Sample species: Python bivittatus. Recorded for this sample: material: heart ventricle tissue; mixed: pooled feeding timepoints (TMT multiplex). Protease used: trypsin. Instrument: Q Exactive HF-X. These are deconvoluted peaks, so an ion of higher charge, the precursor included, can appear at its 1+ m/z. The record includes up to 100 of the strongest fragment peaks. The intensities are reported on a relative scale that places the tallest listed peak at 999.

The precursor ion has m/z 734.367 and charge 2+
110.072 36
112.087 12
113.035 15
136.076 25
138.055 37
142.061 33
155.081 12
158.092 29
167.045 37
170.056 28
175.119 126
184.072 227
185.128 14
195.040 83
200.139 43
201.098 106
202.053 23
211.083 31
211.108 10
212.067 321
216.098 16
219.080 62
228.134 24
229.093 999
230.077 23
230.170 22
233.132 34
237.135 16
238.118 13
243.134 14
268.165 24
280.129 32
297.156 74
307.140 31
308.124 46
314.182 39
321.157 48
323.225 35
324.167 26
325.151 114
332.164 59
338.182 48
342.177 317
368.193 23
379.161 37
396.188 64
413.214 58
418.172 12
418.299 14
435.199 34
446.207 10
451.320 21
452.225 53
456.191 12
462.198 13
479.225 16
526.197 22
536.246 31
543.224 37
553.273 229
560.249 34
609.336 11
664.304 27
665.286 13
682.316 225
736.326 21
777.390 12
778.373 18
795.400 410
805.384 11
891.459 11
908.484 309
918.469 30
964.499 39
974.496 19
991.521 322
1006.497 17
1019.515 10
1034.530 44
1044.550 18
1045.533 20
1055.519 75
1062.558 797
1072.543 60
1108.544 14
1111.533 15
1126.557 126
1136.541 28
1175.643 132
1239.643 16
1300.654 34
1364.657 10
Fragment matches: 175.12 [y1 +R], 338.18 [y2 +Y], 452.23 [y3 +N], 553.27 [y4 +T], 682.32 [y5 +E], 795.40 [y6 +L], 908.48 [y7 +I], 1055.52 [y8 +M[Oxidation]], 1126.56 [y9 +A], 1239.64 [y10 +I], 229.09 [b2 +NN], 342.18 [b3 +I], 413.21 [b4 +A], 560.25 [b5 +M[Oxidation]], 158.09 [y1-NH3], 321.16 [y2-NH3], 435.20 [y3-NH3], 536.25 [y4-NH3], 664.30 [y5-H2O], 665.29 [y5-NH3], 777.39 [y6-H2O], 778.37 [y6-NH3], 891.46 [y7-NH3], 991.52 [y8-CH4SO], 1062.56 [y9-CH4SO], 1108.54 [y9-H2O], 1175.64 [y10-CH4SO], 211.08 [b2-H2O], 212.07 [b2-NH3], 324.17 [b3-H2O], 325.15 [b3-NH3], 396.19 [b4-NH3], 543.22 [b5-NH3], 609.34 [b6-CH4SO], 201.10 [a2], 314.18 [a3], 185.13 [int(IA)], 200.14 [int(NI-CO)], 216.10 [int(TN)], 219.08 [int(AM[Oxidation])], 228.13 [int(NI)], 243.13 [int(LE)], 332.16 [int(IAM[Oxidation])], 379.16 [int(TNY)], 446.21 [int(NIAM[Oxidation])], 112.09 [imm(R-NH3)], 136.08 [imm(Y)]
Interpretation: NNIAM[Oxidation]ILETNYR (confident)
Mods: oxidation on M5 | Molecular formula: C62H102N18O21S | Bonds covered: 10 of 11 | Measured neutral mass: 1466.719 Da | Residues whose order the peaks leave open: none